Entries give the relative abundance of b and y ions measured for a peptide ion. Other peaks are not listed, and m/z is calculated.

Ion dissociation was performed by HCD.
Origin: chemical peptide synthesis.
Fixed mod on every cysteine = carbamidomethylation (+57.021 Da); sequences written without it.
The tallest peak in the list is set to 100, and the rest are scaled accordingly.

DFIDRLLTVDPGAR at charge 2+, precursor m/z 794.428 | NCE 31
[175.119, 6] <y1>
[400.230, 100] <y4>
[549.325, 3] <y10²⁺>
[647.315, 2] <b5>
[736.915, 12] <y13²⁺>
[828.457, 2] <y8>
[1073.599, 9] <b9>
[1188.626, 63] <b10>
[1413.737, 2] <b13>

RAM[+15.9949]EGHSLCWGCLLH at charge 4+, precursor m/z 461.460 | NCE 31
[156.077, 100] <y1>
[188.094, 1] <b3²⁺>
[191.626, 1] <y3²⁺>
[228.146, 1] <b2>
[252.615, 1] <b4²⁺>
[269.161, 42] <y2>
[271.641, 8] <y4²⁺>
[300.152, 2] <y5²⁺>
[349.656, 40] <b6²⁺>
[382.245, 24] <y3>
[393.172, 90] <b7²⁺>
[449.714, 31] <b8²⁺>
[504.223, 6] <b4>
[529.729, 41] <b9²⁺>
[542.276, 34] <y4>
[561.245, 8] <b5>
[573.265, 3] <y9²⁺>
[599.297, 45] <y5>
[651.279, 3] <b11²⁺>
[698.304, 9] <b6>
[898.420, 8] <b8>

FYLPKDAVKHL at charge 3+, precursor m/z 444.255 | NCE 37
[132.102, 18] <y1>
[269.161, 100] <y2>
[311.139, 30] <b2>
[397.256, 23] <y3>
[405.745, 16] <y7²⁺>
[424.223, 3] <b3>
[454.272, 87] <y8²⁺>
[496.324, 10] <y4>
[510.814, 8] <y9²⁺>
[567.361, 13] <y5>
[682.388, 46] <y6>
[810.483, 28] <y7>
[907.536, 29] <y8>

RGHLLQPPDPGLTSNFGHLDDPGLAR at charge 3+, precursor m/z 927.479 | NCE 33
[175.119, 5] <y1>
[214.130, 1] <b2>
[246.156, 1] <y2>
[351.189, 2] <b3>
[353.211, 4] <b6²⁺>
[401.738, 2] <b7²⁺>
[416.262, 1] <y4>
[464.273, 2] <b4>
[497.259, 4] <y9²⁺>
[507.778, 2] <b9²⁺>
[513.314, 100] <y5>
[525.770, 2] <y10²⁺>
[577.357, 6] <b5>
[584.815, 3] <b11²⁺>
[599.304, 2] <y11²⁺>
[628.341, 7] <y6>
[641.357, 2] <b12²⁺>
[656.326, 1] <y12²⁺>
[691.881, 1] <b13²⁺>
[699.842, 2] <y13²⁺>
[705.415, 38] <b6>
[743.368, 6] <y7>
[750.365, 3] <y14²⁺>
[792.418, 1] <b15²⁺>
[802.468, 2] <b7>
[806.908, 1] <y15²⁺>
[835.418, 1] <y16²⁺>
[856.452, 8] <y8>
[865.952, 1] <b16²⁺>
[883.945, 9] <y17²⁺>
[962.992, 2] <b18²⁺>
[993.511, 4] <y9>
[1014.548, 41] <b9>
[1019.534, 1] <b19²⁺>
[1038.511, 5] <y20²⁺>
[1050.533, 9] <y10>
[1134.561, 6] <b21²⁺>
[1168.622, 3] <b11>
[1197.601, 3] <y11>
[1281.706, 2] <b12>
[1311.644, 2] <y12>
[1312.664, 1] <y25²⁺>
[1382.754, 1] <b13>
[1398.676, 3] <y13>
[1469.786, 1] <b14>
[1499.724, 2] <y14>
[1583.829, 1] <b15>
[1730.897, 1] <b16>
[1766.882, 1] <y17>
[1787.919, 2] <b17>

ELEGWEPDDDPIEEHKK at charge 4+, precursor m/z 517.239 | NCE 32
[147.113, 15] <y1>
[206.637, 2] <y3²⁺>
[243.134, 9] <b2>
[275.208, 12] <y2>
[335.680, 1] <y5²⁺>
[372.177, 5] <b3>
[392.222, 1] <y6²⁺>
[412.267, 14] <y3>
[429.198, 4] <b4>
[440.748, 54] <y7²⁺>
[441.546, 46] <y11³⁺>
[498.261, 10] <y8²⁺>
[541.309, 14] <y4>
[555.775, 17] <y9²⁺>
[613.288, 24] <y10²⁺>
[615.277, 12] <b5>
[661.815, 100] <y11²⁺>
[670.352, 31] <y5>
[744.320, 4] <b6>
[783.436, 7] <y6>
[880.489, 43] <y7>
[995.516, 6] <y8>
[1110.543, 6] <y9>
[1225.570, 7] <y10>

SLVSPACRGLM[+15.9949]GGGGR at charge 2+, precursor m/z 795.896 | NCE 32
[175.119, 32] <y1>
[201.123, 100] <b2>
[289.162, 8] <y3>
[300.192, 46] <b3>
[387.224, 16] <b4>
[403.205, 20] <y5>
[602.787, 7] <y12²⁺>
[646.303, 7] <y13²⁺>
[720.346, 17] <y8>
[752.380, 6] <y15²⁺>
[871.445, 9] <b8>
[928.467, 5] <b9>
[1041.551, 7] <b10>

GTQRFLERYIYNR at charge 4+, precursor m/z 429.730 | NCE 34
[159.076, 6] <b2>
[175.119, 12] <y1>
[222.122, 1] <b4²⁺>
[226.616, 1] <y3²⁺>
[287.135, 1] <b3>
[289.162, 8] <y2>
[364.690, 1] <y5²⁺>
[425.228, 13] <y9³⁺>
[442.741, 11] <y6²⁺>
[443.236, 7] <b4>
[452.225, 20] <y3>
[477.261, 16] <y10³⁺>
[494.770, 3] <b8²⁺>
[507.262, 25] <y7²⁺>
[514.600, 36] <b12³⁺>
[519.948, 100] <y11³⁺>
[553.630, 9] <y12³⁺>
[563.804, 15] <y8²⁺>
[565.309, 7] <y4>
[576.301, 1] <b9²⁺>
[590.305, 1] <b5>
[637.338, 13] <y9²⁺>
[728.373, 7] <y5>

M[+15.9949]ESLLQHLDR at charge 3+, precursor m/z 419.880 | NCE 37
[175.119, 100] <y1>
[270.648, 44] <y4²⁺>
[277.085, 9] <b2>
[290.146, 35] <y2>
[334.677, 3] <y5²⁺>
[364.117, 4] <b3>
[391.219, 16] <y6²⁺>
[403.230, 86] <y3>
[447.761, 5] <y7²⁺>
[540.289, 99] <y4>
[590.285, 4] <b5>
[668.347, 42] <y5>
[781.432, 28] <y6>
[894.516, 5] <y7>

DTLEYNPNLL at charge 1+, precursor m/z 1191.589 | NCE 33
[132.102, 1] <y1>
[217.082, 14] <b2>
[245.186, 6] <y2>
[330.166, 22] <b3>
[359.229, 8] <y3>
[456.282, 100] <y4>
[459.209, 50] <b4>
[570.325, 11] <y5>
[622.272, 13] <b5>
[736.315, 7] <b6>
[833.368, 5] <b7>
[947.411, 2] <b8>
[1060.495, 3] <b9>

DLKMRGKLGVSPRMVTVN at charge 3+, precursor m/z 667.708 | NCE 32
[133.061, 100] <y1>
[229.118, 25] <b2>
[232.129, 12] <y2>
[357.213, 6] <b3>
[415.239, 5] <b7²⁺>
[471.781, 9] <b8²⁺>
[500.292, 5] <b9²⁺>
[549.826, 11] <b10²⁺>
[593.342, 7] <b11²⁺>
[644.355, 4] <b5>
[816.440, 9] <y7>
[822.955, 9] <y15²⁺>
[829.471, 8] <b7>
[834.974, 14] <b15²⁺>
[885.497, 44] <b16²⁺>
[887.003, 11] <y16²⁺>
[935.032, 35] <b17²⁺>
[1059.562, 6] <y10>

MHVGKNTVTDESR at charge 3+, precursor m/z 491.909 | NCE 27
[175.119, 4] <y1>
[262.151, 15] <y2>
[269.107, 51] <b2>
[304.138, 4] <y5²⁺>
[334.171, 3] <b6²⁺>
[368.175, 15] <b3>
[384.695, 9] <b7²⁺>
[391.194, 11] <y3>
[434.229, 13] <b8²⁺>
[484.753, 3] <b9²⁺>
[506.221, 18] <y4>
[542.266, 3] <b10²⁺>
[553.292, 4] <b5>
[553.775, 20] <y10²⁺>
[603.310, 55] <y11²⁺>
[606.788, 3] <b11²⁺>
[607.268, 100] <y5>
[667.334, 4] <b6>
[671.839, 21] <y12²⁺>
[706.337, 14] <y6>
[768.382, 4] <b7>
[807.384, 9] <y7>
[921.427, 10] <y8>
[1106.544, 3] <y10>

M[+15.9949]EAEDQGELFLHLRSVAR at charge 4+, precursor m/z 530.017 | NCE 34
[175.119, 16] <y1>
[277.085, 14] <b2>
[280.172, 2] <y7³⁺>
[294.682, 2] <y5²⁺>
[348.122, 11] <b3>
[351.224, 4] <y6²⁺>
[366.889, 5] <y9³⁺>
[404.584, 6] <y10³⁺>
[419.754, 19] <y7²⁺>
[432.257, 3] <y4>
[466.605, 2] <y12³⁺>
[476.296, 45] <y8²⁺>
[477.165, 10] <b4>
[549.830, 100] <y9²⁺>
[592.192, 14] <b5>
[606.372, 89] <y10²⁺>
[614.327, 2] <y16³⁺>
[670.893, 22] <y11²⁺>
[699.404, 57] <y12²⁺>
[720.250, 2] <b6>
[763.434, 4] <y13²⁺>
[777.272, 5] <b7>
[820.947, 6] <y14²⁺>
[885.468, 1] <y15²⁺>
[906.315, 3] <b8>

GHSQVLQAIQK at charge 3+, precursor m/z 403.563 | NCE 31
[147.113, 96] <y1>
[195.088, 21] <b2>
[275.171, 26] <y2>
[282.120, 6] <b3>
[388.255, 20] <y3>
[410.178, 58] <b4>
[459.293, 37] <y4>
[509.247, 100] <b5>
[587.351, 35] <y5>
[622.331, 16] <b6>
[700.435, 12] <y6>

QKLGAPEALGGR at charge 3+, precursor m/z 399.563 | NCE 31
[175.119, 37] <y1>
[201.627, 9] <y4²⁺>
[232.140, 11] <y2>
[289.162, 100] <y3>
[298.182, 10] <b6²⁺>
[350.193, 34] <y7²⁺>
[362.703, 9] <b7²⁺>
[370.245, 6] <b3>
[398.222, 7] <b8²⁺>
[402.246, 71] <y4>
[473.283, 85] <y5>
[498.303, 10] <b5>
[534.812, 4] <y11²⁺>
[602.326, 31] <y6>
[699.378, 15] <y7>
[724.399, 8] <b7>
[795.436, 9] <b8>
[827.437, 4] <y9>